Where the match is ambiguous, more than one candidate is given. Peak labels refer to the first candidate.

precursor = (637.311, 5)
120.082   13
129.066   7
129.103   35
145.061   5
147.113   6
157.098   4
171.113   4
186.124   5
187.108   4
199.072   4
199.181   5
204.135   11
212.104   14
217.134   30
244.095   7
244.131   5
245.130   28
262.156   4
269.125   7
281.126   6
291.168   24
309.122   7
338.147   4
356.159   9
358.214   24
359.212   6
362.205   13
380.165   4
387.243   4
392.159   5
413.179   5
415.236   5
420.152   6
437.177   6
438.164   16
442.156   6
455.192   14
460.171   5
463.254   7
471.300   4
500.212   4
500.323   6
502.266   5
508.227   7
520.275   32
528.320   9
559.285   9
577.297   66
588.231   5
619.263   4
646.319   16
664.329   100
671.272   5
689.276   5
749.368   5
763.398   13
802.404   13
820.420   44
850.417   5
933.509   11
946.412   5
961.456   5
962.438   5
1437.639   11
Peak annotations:
ion	m/z
y1	147.113
y2	204.135
y3	291.168
y4	362.205
y5	463.254
y6	520.275
y7	577.297
y8	664.329
y9	763.398
y10	820.420
y11	933.509
b2	129.066
b3	244.095
b5	460.171
b6	588.231
b7	689.276
b13	1437.639
b18^2	946.412
y1-H2O	129.103
y2-H2O	186.124
y2-NH3	187.108
y6-H2O	502.266
y7-H2O	559.285
y8-H2O	646.319
y10-H2O	802.404
b5-H2O	442.156
b7-H2O	671.272
internal SG	145.061
internal GV	157.098
internal IG	171.113
internal PN	212.104
internal PF-CO	217.134
internal GVS	244.131
internal PF	245.130
internal PNG	269.125
internal PFL	358.214
internal PNGGE	455.192
internal PFLI	471.300
internal QNHQ	508.227
internal PFLIG	528.320
imm F	120.082
Call: AGDSEQTLQNHQQPNGGEPFLIGVSGGTASGK isolated at M+1 [fairly high, 85%]
Chemical formula: C133H209N41O50 | Monoisotopic mass: 3180.5072 Da | Explained intensity: 83% | Bond coverage: 18 of 31 | From protein: Uridine-cytidine kinase 2 (UCK2, Q9BZX2) | Protein positions: 2-33 | Observed mass: 3181.519 Da (M+1 peak) | Order not shown by the fragments: A1-G2, S4-E5, L8-Q13, P14-E18, P19-L21

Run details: Sample from Homo sapiens. Proteolysis: trypsin. These are HCD spectra.